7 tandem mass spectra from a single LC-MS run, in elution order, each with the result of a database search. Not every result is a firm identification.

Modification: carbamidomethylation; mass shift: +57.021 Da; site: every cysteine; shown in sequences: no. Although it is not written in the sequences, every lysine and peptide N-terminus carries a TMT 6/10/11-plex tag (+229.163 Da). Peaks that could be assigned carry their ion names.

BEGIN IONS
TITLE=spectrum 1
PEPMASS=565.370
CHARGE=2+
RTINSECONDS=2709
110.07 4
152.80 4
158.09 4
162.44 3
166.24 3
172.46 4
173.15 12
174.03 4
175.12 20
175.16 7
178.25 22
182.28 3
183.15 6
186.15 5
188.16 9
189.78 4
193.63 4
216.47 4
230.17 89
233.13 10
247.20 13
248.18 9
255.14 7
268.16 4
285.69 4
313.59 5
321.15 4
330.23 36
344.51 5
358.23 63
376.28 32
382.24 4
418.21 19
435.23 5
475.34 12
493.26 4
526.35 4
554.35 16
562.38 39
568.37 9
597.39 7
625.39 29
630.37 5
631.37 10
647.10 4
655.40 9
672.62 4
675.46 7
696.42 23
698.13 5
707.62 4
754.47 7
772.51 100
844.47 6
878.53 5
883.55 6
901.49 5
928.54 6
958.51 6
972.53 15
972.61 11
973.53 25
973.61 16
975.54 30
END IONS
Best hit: no confident match
Seems to contain ions of: GGPLAAPYR (2+), giving y1 175.12, y3 435.23, b4 554.35, b5 625.39, b6 696.42, y8 844.47

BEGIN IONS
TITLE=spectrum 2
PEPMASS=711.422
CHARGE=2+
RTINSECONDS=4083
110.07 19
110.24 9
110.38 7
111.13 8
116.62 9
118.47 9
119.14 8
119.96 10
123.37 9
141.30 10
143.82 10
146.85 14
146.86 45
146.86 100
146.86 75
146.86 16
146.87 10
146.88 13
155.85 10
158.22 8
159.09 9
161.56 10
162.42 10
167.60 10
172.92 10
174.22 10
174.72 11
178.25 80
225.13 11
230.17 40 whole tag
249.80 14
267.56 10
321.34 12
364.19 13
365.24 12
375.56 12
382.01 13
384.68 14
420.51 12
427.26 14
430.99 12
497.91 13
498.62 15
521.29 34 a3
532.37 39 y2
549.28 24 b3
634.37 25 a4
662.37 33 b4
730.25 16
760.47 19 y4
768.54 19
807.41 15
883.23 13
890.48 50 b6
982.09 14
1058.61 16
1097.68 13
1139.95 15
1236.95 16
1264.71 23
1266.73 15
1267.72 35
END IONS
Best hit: SMTLPMRK [40%]

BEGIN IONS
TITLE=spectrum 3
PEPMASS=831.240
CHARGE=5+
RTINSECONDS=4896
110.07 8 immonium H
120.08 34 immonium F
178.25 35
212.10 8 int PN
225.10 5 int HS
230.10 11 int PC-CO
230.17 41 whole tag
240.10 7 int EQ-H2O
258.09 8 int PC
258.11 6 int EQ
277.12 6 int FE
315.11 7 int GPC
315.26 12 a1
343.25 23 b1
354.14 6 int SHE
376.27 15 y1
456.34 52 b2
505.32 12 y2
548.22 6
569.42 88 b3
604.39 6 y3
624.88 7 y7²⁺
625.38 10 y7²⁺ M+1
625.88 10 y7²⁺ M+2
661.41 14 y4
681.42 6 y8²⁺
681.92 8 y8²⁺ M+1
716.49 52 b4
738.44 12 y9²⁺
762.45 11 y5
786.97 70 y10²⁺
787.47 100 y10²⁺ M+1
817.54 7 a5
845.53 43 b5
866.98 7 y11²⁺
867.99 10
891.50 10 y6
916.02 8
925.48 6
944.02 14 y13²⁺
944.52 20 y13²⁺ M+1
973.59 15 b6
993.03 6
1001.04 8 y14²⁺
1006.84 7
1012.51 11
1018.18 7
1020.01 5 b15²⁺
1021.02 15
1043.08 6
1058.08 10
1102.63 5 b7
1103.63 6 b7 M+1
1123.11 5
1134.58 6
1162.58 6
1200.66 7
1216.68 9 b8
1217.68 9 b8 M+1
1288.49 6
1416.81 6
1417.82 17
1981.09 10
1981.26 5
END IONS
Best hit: IIIFEQENFQGHSHELNGPCPNLKETGVEK [99%]
Bond coverage: 22 of 29; Order taken from the database: F9-E15, G18-P19

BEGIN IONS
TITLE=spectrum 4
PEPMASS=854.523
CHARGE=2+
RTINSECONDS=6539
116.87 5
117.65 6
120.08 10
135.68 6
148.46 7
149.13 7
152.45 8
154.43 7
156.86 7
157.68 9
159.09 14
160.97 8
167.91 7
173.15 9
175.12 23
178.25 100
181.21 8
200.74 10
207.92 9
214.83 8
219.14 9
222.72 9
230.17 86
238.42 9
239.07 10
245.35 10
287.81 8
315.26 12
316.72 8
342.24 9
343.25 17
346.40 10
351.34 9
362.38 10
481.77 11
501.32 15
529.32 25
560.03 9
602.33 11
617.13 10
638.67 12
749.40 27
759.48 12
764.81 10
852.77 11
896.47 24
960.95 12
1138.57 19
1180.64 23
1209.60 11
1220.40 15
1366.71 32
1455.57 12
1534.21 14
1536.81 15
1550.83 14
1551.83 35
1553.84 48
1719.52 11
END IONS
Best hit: no confident match
Seems to contain ions of: LGEYGFQNALIVR (2+), giving y1 175.12, b3 529.32, b5 749.40, b6 896.47, b8 1138.57, y10 1180.64, b9 1209.60, y12 1366.71

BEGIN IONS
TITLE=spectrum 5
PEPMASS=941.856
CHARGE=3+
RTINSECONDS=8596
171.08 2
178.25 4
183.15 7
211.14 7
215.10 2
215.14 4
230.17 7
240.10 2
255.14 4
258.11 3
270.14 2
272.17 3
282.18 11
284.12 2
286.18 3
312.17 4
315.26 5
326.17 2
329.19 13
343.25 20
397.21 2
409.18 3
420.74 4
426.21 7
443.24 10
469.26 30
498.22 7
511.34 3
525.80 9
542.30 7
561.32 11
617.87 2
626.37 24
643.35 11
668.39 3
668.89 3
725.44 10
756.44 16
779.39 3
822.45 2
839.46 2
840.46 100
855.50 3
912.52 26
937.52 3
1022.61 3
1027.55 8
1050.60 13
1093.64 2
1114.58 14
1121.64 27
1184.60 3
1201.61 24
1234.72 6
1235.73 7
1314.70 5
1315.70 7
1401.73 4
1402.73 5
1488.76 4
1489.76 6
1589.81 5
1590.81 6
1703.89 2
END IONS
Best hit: unidentified
Seems to contain ions of: IPADVDPLAITSSLSSDGVLTVNGPR (3+), giving y2 272.17, y3 329.19, y4 443.24, b3 511.34, y5 542.30, b4 626.37, y6 643.35, b5 725.44, y7 756.44, b6 840.46, y8 855.50, y9 912.52, b7 937.52, y10 1027.55, b8 1050.60, y11 1114.58, b9 1121.64, y12 1201.61, b10 1234.72, y13 1314.70, y14 1401.73, y15 1488.76, y16 1589.81

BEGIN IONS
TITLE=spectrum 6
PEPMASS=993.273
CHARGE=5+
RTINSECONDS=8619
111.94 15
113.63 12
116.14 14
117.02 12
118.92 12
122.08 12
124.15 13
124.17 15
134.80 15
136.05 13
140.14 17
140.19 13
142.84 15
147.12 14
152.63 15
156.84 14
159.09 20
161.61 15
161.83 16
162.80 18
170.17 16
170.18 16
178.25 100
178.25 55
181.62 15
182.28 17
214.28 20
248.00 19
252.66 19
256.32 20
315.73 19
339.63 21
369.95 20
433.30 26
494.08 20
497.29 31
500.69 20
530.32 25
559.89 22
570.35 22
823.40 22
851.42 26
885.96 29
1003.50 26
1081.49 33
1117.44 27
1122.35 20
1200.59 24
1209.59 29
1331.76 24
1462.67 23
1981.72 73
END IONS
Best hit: no reliable match

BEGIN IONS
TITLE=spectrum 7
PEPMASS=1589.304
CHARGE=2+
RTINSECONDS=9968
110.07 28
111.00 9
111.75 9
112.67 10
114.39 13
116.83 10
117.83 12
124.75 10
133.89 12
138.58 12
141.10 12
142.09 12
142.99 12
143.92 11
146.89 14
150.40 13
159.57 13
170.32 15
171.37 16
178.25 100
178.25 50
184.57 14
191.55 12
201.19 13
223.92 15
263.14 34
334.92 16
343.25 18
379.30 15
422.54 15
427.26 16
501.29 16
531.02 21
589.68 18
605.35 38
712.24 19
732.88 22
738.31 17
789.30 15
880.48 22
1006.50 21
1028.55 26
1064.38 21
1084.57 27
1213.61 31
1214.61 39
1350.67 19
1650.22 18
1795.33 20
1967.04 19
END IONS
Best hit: not identified

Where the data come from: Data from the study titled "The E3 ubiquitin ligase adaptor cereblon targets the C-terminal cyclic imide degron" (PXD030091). The study covers Homo sapiens and Bos taurus. Sample details: material: eye lens; extract: tryptic peptides, high-pH reversed-phase fraction; fraction: 4. The digesting enzyme was trypsin. The measurements used Orbitrap Fusion Lumos as the mass spectrometer and HCD for fragmentation.